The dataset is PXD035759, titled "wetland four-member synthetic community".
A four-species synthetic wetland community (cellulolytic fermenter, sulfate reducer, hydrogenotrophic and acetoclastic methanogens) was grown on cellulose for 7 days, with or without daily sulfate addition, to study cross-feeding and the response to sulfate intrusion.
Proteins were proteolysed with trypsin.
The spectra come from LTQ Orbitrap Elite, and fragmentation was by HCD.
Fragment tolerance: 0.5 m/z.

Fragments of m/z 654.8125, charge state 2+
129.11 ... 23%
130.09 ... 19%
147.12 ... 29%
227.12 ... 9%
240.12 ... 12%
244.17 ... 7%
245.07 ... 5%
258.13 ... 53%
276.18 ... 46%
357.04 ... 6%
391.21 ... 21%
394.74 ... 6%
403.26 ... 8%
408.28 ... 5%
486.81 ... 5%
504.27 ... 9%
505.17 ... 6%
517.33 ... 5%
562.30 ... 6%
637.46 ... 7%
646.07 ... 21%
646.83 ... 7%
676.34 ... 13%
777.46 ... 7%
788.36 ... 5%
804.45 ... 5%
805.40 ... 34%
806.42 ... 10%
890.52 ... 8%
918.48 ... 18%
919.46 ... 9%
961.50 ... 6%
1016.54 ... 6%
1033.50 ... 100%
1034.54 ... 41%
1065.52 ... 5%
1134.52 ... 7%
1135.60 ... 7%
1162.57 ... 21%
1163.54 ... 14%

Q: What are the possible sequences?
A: {"SRFNGNELDEK": "firm, 99%"}

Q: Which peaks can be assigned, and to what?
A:
y1-H2O: 129.11
y1: 147.12
b2-NH3: 227.12
b2: 244.17
y2-H2O: 258.13
y2: 276.18
y3 or b3: 391.21
y4: 504.27
b9(2+): 517.33
b5: 562.30
parent-H2O(2+): 646.07
b6: 676.34
a7: 777.46
b7-NH3: 788.36
y7: 804.45
b7: 805.40
b7 13C: 806.42
a8: 890.52
y8 or b8: 918.48
b9-NH3: 1016.54
b9: 1033.50
b9 13C: 1034.54
y9: 1065.52
a10: 1134.52
b10: 1162.57
b10 13C: 1163.54